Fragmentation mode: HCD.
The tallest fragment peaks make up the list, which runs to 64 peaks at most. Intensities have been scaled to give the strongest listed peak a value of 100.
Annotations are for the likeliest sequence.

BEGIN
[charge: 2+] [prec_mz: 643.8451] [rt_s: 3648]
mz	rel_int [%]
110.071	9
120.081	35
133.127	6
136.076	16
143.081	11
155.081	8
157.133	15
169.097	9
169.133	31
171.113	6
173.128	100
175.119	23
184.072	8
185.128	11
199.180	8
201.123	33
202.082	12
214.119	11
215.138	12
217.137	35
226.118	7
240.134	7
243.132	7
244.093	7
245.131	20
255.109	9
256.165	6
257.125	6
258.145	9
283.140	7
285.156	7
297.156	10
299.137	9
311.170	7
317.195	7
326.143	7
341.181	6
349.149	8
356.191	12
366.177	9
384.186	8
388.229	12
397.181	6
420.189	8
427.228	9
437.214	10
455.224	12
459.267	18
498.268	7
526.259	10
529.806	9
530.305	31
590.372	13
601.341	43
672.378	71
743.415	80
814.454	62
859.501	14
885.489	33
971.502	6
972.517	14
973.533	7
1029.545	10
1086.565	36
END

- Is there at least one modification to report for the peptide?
  No.

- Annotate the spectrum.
  internal-AA (143.081), internal-LG (171.113), a2 (173.128), y1 (175.119), internal-GGS-H2O (184.072), b2 (201.123), internal-GGS (202.082), internal-AAA (214.119), b3-H2O (240.134), b3 (258.145), internal-AAAA (285.156), b4-H2O (297.156), y3 (317.195), b5-H2O (384.186), y4 (388.229), b6-H2O (455.224), y5 (459.267), b7-H2O (526.259), y6 (530.305), y7 (601.341), y8 (672.378), y9 (743.415), y10 (814.454), y11 (885.489), y12 (972.517), y13 (1029.545), y14 (1086.565)

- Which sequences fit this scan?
  SLGGSAAAAAAAAAAR
Match probability: 0.99
Runners-up: n/a

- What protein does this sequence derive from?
  DNA-binding protein inhibitor ID-4 (ID4, P47928), residues 34 to 49.

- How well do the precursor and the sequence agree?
  With a calculated m/z of 643.8442, the error comes to +1.4 ppm.